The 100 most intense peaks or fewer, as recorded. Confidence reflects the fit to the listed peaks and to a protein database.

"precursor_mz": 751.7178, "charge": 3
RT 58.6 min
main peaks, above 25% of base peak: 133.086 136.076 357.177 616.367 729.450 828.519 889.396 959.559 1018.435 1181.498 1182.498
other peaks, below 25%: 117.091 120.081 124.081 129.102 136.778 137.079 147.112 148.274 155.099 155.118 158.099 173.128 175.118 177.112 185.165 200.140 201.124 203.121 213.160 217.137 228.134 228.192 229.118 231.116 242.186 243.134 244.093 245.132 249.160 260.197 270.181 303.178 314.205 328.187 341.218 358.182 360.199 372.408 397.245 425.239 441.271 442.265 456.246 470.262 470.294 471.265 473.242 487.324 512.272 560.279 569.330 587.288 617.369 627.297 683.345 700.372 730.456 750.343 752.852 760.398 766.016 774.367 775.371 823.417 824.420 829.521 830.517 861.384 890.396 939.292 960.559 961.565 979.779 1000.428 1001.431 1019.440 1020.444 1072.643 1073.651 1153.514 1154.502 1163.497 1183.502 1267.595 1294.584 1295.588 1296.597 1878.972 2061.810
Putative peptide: [+26.0157]-KLEDDFDEYIMVIENIIK
Probability correct: 80%
Measured neutral mass: 2252.132 Da
Marked peaks:
ion	m/z
y(1)	147.112
y(2)	260.197
y(4)	487.324
y(5)	616.367
y(6)	729.450
y(7)	828.519
y(8)	959.559
y(9)	1072.643
b(1)	155.118
b(3)	397.245
b(4)	512.272
b(5)	627.297
b(6)	774.367
b(7)	889.396
b(8)	1018.435
b(9)	1181.498
b(10)	1294.584
y(1)-H2O	129.102
y(2)-H2O	242.186
y(4)-NH3	470.294
b(8)-H2O	1000.428
b(9)-H2O	1163.497
VI-CO internal	185.165
NI-CO internal	200.140
MV-CO internal	203.121
VI internal	213.160
IM-CO internal	217.137
NI internal	228.134
MV internal	231.116
LE internal	243.134
EN internal	244.093
IM internal	245.132
NII internal	341.218
IEN internal	357.177
VIEN internal	456.246
IENI internal	470.262
MVIE internal	473.242
immonium F	120.081
immonium Y	136.076
immonium Y iso1	137.079
IEN internal iso1	358.182
IENI internal iso1	471.265
y(5) iso1	617.369
y(6) iso1	730.456
b(6) iso1	775.371
y(7) iso1	829.521
y(7) iso2	830.517
b(7) iso1	890.396
y(8) iso1	960.559
y(8) iso2	961.565
b(8)-H2O iso1	1001.431
b(8) iso1	1019.440
b(8) iso2	1020.444
y(9) iso1	1073.651
b(9) iso1	1182.498
b(9) iso2	1183.502
b(10) iso1	1295.588
b(10) iso2	1296.597

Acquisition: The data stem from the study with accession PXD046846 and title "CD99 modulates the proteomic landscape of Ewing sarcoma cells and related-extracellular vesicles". The sample originates from Homo sapiens. The digest was prepared with trypsin. Spectra from Q Exactive.